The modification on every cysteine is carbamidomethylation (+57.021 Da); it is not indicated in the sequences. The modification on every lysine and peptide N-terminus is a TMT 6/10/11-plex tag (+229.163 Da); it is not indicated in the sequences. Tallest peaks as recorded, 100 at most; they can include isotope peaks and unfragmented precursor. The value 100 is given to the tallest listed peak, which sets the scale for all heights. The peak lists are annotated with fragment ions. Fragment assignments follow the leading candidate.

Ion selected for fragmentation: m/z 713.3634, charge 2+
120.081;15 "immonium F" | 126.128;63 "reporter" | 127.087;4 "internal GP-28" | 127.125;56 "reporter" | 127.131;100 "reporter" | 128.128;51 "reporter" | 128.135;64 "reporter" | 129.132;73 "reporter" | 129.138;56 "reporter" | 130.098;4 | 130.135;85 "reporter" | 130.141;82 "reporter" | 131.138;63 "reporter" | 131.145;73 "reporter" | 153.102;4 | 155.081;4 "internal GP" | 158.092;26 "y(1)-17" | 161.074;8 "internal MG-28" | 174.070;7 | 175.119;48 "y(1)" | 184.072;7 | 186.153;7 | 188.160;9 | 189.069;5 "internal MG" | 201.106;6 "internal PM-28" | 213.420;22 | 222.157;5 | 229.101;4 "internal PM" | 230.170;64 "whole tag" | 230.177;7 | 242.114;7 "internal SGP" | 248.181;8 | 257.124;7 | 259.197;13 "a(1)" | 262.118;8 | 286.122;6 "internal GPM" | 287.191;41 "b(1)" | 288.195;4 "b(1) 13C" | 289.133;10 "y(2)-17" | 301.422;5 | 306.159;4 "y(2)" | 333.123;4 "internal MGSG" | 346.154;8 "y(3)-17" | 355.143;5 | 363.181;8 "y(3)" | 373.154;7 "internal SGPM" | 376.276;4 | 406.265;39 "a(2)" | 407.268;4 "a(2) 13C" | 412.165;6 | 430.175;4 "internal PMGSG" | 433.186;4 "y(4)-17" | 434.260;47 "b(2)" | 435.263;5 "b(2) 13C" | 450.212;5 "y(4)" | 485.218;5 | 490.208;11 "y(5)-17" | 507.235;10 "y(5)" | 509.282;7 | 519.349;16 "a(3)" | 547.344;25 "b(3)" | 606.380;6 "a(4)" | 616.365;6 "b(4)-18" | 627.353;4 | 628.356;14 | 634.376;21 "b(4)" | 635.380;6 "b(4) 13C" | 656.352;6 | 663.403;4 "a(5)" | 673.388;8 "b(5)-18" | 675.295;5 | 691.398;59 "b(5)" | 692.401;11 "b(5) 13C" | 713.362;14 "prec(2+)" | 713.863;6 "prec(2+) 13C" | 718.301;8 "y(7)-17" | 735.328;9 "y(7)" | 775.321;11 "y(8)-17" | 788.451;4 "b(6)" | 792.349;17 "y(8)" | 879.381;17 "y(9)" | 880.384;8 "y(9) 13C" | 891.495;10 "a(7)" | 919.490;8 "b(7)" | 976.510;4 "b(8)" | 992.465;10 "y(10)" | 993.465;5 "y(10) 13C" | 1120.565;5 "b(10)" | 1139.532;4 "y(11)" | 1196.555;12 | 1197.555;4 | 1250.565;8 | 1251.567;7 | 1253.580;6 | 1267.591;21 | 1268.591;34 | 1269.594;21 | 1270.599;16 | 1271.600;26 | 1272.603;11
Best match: GFLSGPMGSGMR, very strong
Modified residues: only the fixed ones
Molecular formula: C58[13C]4H101N16[15N]O17S2
Precursor error: +1.1 ppm
Protein: Myelin expression factor 2 (Myef2, Q8C854)
Location: 495-506
Measured neutral mass: 1424.712 Da
Order not shown by the fragments: none

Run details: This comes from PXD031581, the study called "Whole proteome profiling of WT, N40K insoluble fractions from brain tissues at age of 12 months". Source organism: Mus musculus. Sample details: run type: fraction series; material: hippocampus; time: 12 months of age; extract: RIPA-insoluble fraction (8 M urea, 2% SDS); tmt mix: wild type and N40K transgenic; fraction: 30. Digestion protease: trypsin. Instrument: Q Exactive HF, HCD.